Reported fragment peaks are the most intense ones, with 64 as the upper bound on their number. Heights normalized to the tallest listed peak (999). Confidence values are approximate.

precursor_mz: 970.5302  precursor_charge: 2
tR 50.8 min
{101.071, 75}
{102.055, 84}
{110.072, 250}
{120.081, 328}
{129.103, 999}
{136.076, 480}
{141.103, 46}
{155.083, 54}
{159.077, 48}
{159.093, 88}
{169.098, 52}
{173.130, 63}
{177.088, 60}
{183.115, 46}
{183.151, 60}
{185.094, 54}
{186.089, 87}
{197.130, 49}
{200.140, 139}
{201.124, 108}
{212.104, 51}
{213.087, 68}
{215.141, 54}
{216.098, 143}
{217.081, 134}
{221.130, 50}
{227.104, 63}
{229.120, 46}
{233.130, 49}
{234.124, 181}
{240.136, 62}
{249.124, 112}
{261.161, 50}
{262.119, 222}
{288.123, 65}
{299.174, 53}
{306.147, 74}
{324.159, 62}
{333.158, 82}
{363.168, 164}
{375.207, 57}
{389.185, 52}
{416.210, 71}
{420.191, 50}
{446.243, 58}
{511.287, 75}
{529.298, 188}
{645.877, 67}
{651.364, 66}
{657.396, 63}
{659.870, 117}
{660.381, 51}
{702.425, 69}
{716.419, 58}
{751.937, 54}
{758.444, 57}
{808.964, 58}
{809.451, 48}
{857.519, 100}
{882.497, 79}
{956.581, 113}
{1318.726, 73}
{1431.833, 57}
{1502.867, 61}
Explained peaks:
mz,ion
120.081,F immonium
159.077,y2-H2O
177.088,y2
217.081,b2
288.123,b3
299.174,LAN internal
306.147,y3-H2O
324.159,y3
333.158,ANF internal
363.168,TNF internal
375.207,NFL internal
416.210,b4
420.191,y4-H2O
446.243,NFLA internal
511.287,b5-H2O
529.298,b5
651.364,b12-NH3²⁺
657.396,b6
659.870,b12²⁺
716.419,b13²⁺
751.937,b14²⁺
758.444,b7
808.964,b15²⁺
857.519,b8
882.497,b16²⁺
956.581,b9
1318.726,b12
1431.833,b13
1502.867,b14
Peptide call: TDAKLKTVVTNFLANFTG
Estimated probability: 0.99
Mods: none | Monoisotopic mass: 1939.0415 Da | Mass error: +2.3 ppm | Backbone bonds with an ion: 13 of 17 | Observed mass: 1939.046 Da

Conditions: This one is from Diaphorina citri. Which protease was used? None; the peptides were measured undigested. Instrument | Orbitrap Fusion Lumos.